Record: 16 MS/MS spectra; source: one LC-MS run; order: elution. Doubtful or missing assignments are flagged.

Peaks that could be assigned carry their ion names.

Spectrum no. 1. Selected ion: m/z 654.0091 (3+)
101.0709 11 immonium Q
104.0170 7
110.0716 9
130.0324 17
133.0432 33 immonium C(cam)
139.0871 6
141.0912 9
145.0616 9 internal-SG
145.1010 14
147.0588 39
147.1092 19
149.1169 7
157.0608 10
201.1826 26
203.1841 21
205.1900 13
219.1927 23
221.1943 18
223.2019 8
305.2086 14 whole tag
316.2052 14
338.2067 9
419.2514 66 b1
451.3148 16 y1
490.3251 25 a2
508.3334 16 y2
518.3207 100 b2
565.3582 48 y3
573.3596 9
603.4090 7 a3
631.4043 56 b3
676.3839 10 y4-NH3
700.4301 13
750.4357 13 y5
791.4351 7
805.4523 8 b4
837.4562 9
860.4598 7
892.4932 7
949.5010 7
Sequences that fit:
  [iTRAQ8plex]-NVLC[Propionamide]SAC[Carbamidomethyl]SGQGGK[iTRAQ8plex]	0.75

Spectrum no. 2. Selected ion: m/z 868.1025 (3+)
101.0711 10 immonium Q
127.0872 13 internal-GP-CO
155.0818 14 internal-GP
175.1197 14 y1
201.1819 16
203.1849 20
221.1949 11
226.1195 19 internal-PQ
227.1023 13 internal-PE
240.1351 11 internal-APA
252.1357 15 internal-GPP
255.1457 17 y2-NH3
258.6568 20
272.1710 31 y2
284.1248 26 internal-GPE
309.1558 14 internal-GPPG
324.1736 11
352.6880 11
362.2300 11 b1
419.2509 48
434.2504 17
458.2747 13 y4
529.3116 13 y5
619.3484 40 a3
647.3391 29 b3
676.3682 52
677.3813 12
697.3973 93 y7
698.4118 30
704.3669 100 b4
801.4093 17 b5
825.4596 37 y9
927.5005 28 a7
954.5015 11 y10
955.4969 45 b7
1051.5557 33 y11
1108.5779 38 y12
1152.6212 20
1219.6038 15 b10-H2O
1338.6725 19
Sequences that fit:
  [iTRAQ8plex]-GPM[Carbamidomethyl]GPPGPQGEQGPEGAPAASVPR	0.65

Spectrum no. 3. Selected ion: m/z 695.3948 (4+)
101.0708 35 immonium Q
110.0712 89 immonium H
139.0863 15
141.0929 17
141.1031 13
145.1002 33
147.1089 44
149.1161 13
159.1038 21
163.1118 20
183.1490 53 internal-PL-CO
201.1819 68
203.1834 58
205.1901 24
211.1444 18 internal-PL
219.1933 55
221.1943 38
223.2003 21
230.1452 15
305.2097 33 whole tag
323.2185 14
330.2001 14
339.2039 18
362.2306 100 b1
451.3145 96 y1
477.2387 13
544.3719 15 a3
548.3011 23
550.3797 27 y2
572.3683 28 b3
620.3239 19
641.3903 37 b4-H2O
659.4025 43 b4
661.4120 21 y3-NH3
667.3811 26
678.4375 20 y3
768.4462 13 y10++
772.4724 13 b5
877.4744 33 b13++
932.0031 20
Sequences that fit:
  [iTRAQ8plex]-GPLSLQEVDERPQHPLQVK[iTRAQ8plex]	0.99
Calculated monoisotopic mass: 2777.5649 Da
Cleavages seen: 9 of 18

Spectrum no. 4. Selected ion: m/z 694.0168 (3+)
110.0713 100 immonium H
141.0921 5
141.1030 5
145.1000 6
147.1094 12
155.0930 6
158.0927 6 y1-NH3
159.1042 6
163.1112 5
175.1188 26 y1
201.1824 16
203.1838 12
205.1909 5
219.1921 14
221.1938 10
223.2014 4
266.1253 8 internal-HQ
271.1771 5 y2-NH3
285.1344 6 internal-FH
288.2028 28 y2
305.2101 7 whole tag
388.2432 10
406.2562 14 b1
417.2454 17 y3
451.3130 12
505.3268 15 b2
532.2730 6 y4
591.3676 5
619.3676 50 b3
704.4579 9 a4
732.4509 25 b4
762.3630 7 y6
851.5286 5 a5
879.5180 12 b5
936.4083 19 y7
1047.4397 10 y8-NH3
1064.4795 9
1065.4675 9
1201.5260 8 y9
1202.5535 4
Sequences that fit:
  [iTRAQ8plex]-TVNLFHQC[Propionamide]TEDEIR	0.90
Calculated monoisotopic mass: 2079.0362 Da
Cleavages seen: 11 of 13

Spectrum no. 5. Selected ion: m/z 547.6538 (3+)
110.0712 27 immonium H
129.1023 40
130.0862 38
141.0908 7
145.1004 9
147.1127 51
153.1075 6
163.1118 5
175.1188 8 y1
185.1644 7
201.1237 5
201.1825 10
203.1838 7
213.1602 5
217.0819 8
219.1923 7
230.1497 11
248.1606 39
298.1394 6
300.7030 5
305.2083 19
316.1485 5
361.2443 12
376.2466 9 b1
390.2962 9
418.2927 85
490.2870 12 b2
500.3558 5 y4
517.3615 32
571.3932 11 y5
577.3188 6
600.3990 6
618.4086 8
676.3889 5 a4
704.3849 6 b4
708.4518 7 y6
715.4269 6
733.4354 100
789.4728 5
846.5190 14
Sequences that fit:
  [iTRAQ8plex]-ANVDLDHAILVR at M+1	0.80

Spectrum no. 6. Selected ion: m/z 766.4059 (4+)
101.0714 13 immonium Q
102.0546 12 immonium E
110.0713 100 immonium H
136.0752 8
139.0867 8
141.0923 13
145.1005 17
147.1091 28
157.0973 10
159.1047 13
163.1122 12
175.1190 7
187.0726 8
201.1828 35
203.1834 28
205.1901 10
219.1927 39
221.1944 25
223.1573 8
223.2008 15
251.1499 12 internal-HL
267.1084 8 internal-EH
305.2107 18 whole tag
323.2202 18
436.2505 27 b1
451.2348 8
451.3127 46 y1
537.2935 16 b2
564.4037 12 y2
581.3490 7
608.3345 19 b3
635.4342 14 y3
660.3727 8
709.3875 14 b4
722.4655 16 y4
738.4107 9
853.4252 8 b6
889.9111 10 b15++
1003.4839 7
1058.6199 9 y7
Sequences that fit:
  [iTRAQ8plex]-MTATGSGEN[Deamidated]STVAEHLIAQHSAIK[iTRAQ8plex]	0.65
  [iTRAQ8plex]-MTATGSGENSTVAEHLIAQHSAIK[iTRAQ8plex] at M+1	0.25

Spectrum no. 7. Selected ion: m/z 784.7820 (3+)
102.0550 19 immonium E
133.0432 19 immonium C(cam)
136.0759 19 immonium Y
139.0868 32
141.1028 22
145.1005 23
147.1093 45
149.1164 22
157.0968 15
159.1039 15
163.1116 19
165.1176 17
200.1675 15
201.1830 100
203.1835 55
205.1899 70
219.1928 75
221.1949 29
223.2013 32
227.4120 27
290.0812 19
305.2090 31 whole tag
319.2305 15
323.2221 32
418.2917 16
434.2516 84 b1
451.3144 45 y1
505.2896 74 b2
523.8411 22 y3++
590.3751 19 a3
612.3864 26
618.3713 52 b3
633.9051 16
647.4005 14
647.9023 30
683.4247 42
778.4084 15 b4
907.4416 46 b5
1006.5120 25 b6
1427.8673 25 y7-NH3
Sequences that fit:
  [iTRAQ8plex]-EAIC[Carbamidomethyl]EVALDYK[iTRAQ8plex]K[iTRAQ8plex] at M+1	0.99
Calculated monoisotopic mass: 2350.3334 Da
Cleavages seen: 8 of 11

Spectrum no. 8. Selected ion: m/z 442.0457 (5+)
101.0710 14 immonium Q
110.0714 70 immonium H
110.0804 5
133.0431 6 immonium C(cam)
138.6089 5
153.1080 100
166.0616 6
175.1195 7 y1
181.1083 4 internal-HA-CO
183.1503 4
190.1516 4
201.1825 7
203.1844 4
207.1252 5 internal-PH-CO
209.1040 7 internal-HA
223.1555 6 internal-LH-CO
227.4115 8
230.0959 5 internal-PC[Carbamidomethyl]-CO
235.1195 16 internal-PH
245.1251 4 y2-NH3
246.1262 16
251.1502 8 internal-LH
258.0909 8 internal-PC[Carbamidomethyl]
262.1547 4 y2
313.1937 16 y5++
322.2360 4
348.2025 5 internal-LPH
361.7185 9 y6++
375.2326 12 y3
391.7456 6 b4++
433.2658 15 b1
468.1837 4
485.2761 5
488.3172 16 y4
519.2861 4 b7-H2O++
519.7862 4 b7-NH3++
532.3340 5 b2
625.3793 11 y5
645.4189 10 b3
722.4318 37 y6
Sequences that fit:
  [iTRAQ8plex]-QVLHADSGPC[Carbamidomethyl]LPHLLSR at M+2	0.99
Calculated monoisotopic mass: 2203.1839 Da
Cleavages seen: 10 of 16

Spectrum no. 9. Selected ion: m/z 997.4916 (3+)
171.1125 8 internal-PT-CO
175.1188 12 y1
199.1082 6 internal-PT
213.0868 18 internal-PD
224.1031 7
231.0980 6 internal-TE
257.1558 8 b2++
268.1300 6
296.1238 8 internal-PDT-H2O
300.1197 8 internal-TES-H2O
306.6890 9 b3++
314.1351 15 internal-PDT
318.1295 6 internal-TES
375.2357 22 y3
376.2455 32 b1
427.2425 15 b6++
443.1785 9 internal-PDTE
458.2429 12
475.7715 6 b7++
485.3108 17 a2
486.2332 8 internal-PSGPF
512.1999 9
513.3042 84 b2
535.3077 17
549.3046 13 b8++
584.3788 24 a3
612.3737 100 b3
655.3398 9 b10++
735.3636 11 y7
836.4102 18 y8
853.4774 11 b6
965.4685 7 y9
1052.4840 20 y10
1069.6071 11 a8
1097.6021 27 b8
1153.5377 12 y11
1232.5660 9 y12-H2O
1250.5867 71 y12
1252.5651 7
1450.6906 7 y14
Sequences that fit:
  [iTRAQ8plex]-AHVPSGPFPDTESLPTSETGTSDISR at M+1	0.99
Calculated monoisotopic mass: 2988.4619 Da
Cleavages seen: 16 of 25

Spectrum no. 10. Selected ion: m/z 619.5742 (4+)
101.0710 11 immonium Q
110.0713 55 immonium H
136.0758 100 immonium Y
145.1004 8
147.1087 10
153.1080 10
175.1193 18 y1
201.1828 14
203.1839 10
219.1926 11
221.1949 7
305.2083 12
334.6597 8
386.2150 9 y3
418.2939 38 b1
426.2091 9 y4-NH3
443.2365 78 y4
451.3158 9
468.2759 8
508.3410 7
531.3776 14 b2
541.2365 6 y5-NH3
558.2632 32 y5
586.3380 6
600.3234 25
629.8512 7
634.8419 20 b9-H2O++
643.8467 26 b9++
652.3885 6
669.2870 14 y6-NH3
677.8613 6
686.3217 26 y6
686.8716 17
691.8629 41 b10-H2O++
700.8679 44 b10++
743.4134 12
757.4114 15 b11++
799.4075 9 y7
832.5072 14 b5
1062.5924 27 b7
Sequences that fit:
  [iTRAQ8plex]-LISVDTEHSNIYLQN[Deamidated]GPNR	0.99
Calculated monoisotopic mass: 2474.2708 Da
Cleavages seen: 13 of 18

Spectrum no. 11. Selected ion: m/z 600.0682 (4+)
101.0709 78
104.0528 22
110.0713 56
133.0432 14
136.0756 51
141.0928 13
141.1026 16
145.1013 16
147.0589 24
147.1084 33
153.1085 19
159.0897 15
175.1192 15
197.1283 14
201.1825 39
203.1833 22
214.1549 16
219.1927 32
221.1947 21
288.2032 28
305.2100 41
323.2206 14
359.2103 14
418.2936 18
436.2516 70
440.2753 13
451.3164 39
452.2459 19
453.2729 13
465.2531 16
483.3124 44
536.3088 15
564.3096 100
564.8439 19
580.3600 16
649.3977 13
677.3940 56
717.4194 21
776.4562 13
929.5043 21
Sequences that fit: no peptide assigned

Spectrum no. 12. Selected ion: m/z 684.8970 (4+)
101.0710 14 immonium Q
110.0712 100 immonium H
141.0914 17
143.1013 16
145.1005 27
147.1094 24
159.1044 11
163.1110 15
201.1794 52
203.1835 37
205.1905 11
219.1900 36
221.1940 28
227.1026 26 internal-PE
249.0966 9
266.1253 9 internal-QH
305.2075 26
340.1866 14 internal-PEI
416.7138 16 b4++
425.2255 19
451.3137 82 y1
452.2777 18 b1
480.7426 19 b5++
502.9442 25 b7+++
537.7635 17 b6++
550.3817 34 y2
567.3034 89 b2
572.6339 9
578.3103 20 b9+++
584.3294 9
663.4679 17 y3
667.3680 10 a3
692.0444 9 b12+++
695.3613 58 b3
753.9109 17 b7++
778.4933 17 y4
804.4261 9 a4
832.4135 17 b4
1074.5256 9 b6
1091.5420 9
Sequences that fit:
  [iTRAQ8plex]-FDQHQNK[iTRAQ8plex]PEILN[Deamidated]LVK[iTRAQ8plex]	0.99
Calculated monoisotopic mass: 2735.5738 Da
Cleavages seen: 12 of 14

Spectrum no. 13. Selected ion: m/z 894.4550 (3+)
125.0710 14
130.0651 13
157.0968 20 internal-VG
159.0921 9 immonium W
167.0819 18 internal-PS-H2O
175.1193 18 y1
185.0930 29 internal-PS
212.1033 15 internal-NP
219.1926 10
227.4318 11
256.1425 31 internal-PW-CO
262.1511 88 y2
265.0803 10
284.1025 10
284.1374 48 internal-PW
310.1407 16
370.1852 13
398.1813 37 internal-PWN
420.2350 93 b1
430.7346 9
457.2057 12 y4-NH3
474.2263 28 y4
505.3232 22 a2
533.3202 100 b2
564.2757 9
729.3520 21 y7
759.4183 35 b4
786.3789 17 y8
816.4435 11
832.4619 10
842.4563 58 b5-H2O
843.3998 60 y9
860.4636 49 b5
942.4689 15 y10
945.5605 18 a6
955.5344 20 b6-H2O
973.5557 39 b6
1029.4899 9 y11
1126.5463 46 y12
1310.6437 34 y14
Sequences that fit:
  [iTRAQ8plex]-DLPETIPWNPSPSVGGPGTPDSR at M+1	0.95
Calculated monoisotopic mass: 2679.3447 Da
Cleavages seen: 15 of 22

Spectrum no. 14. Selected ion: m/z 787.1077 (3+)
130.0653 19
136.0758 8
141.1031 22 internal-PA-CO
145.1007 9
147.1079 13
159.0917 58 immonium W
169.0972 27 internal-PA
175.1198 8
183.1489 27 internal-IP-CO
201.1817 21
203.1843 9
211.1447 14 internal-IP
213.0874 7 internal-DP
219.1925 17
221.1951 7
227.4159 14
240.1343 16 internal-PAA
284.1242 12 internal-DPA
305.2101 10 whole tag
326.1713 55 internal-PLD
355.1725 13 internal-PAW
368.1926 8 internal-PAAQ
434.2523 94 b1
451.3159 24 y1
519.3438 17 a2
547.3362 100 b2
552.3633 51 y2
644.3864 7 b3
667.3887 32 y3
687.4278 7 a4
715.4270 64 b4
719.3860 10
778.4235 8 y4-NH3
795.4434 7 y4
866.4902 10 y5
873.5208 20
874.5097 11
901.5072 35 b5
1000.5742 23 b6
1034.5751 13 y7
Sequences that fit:
  [iTRAQ8plex]-EIPAWVPLDPAAQN[Deamidated]TK[iTRAQ8plex]	0.99
Calculated monoisotopic mass: 2358.3045 Da
Cleavages seen: 12 of 15

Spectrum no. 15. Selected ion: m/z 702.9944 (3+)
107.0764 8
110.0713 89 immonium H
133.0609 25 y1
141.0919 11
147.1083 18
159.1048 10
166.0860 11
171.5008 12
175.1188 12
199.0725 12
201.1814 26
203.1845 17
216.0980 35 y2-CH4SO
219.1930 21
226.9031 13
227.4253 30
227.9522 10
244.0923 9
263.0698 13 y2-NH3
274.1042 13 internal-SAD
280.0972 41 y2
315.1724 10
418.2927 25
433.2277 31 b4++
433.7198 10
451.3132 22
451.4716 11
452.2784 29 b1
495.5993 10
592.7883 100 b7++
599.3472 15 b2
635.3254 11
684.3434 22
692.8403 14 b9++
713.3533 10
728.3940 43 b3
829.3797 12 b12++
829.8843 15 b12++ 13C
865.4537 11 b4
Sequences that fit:
  [iTRAQ8plex]-FFEHFGDLSSADAVM[Oxidation]N	0.99
Calculated monoisotopic mass: 2105.9671 Da
Cleavages seen: 9 of 15

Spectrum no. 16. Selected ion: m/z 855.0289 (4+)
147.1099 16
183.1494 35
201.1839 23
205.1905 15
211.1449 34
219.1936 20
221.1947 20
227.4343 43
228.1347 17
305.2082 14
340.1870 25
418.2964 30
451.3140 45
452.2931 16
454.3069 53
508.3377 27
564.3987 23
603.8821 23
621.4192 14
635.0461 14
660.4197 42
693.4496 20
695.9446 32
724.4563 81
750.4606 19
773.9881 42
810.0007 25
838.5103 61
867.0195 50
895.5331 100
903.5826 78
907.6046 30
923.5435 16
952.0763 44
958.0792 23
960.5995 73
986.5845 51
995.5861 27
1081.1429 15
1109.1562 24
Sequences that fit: no confident match

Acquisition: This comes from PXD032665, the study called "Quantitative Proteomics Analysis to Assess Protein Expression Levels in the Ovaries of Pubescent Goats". The sample originates from Capra hircus. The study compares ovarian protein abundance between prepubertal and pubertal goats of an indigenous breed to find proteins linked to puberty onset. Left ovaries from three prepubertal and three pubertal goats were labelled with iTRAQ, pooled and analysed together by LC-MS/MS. Conditions of this sample: strain: Anhui white goat; material: ovary; itraq mix: prepubertal and pubertal ovaries. Digestion protease: trypsin. For these measurements the instrument was Q Exactive HF.